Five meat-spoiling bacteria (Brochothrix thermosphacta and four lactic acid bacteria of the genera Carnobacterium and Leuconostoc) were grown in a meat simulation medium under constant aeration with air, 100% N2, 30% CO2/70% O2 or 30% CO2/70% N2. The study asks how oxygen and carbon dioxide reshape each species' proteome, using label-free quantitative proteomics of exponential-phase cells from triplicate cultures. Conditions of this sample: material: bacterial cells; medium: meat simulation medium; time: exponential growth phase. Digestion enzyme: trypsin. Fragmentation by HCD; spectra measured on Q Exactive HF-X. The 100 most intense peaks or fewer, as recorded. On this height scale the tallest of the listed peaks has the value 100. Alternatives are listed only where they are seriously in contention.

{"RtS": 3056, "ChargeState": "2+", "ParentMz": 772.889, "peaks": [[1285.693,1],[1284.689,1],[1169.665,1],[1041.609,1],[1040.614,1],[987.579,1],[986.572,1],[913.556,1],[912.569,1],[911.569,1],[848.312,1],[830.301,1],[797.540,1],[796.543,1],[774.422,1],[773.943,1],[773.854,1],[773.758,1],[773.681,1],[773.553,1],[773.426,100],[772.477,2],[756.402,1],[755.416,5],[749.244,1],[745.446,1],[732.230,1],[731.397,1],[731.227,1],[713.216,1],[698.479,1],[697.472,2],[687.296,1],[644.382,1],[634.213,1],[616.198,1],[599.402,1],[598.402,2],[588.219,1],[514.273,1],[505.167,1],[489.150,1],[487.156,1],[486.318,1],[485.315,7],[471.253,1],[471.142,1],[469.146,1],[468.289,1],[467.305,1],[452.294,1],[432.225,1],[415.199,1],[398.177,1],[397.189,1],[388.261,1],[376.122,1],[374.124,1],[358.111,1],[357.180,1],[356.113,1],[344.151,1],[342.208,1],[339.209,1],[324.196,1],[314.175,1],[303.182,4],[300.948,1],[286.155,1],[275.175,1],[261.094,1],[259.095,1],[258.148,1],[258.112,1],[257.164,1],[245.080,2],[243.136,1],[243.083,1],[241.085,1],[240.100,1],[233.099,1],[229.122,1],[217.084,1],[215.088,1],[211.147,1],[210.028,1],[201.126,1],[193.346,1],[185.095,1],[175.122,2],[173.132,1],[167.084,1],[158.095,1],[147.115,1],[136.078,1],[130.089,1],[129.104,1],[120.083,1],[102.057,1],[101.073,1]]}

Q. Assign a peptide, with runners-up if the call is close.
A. EMDEEDVVLPLQK
Match probability: 0.99

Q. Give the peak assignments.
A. [(101.073, "Imm-Q"), (102.057, "a1"), (129.104, "y1-H2O"), (130.089, "y1-NH3"), (147.115, "y1"), (211.147, "int(LP)"), (217.084, "int(DE-CO)"), (233.099, "a2"), (241.085, "int(EE-H2O)"), (243.083, "b2-H2O"), (245.080, "int(DE)"), (257.164, "y2-H2O"), (258.148, "y2-NH3"), (259.095, "int(EE)"), (261.094, "b2"), (275.175, "y2"), (314.175, "int(DVV)"), (339.209, "int(PLQ)"), (344.151, "int(EDV)"), (356.113, "int(DEE-H2O)"), (358.111, "b3-H2O"), (374.124, "int(DEE)"), (376.122, "b3"), (388.261, "y3"), (452.294, "int(LPLQ)"), (467.305, "y4-H2O"), (468.289, "y4-NH3"), (485.315, "y4"), (486.318, "y4 isotope"), (487.156, "b4-H2O"), (489.150, "int(DEED)"), (505.167, "b4"), (598.402, "y5"), (599.402, "y5 isotope"), (616.198, "b5-H2O"), (634.213, "b5"), (697.472, "y6"), (698.479, "y6 isotope"), (731.227, "b6-H2O"), (732.230, "b6-H2O isotope"), (749.244, "b6"), (796.543, "y7"), (797.540, "y7 isotope"), (830.301, "b7-H2O"), (848.312, "b7"), (911.569, "y8"), (912.569, "y8 isotope"), (1040.614, "y9"), (1041.609, "y9 isotope"), (1169.665, "y10"), (1284.689, "y11"), (1285.693, "y11 isotope")]

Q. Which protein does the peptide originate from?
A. Stage 0 sporulation protein (CNY62_06090, A0A1D2JYR3, Brochothrix thermosphacta), residues 50 to 62; number of other genes with the same peptide: 1.

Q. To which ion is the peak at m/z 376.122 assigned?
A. The peak at m/z 376.122 is b3: the first 3 residues (EMD), charge 1+.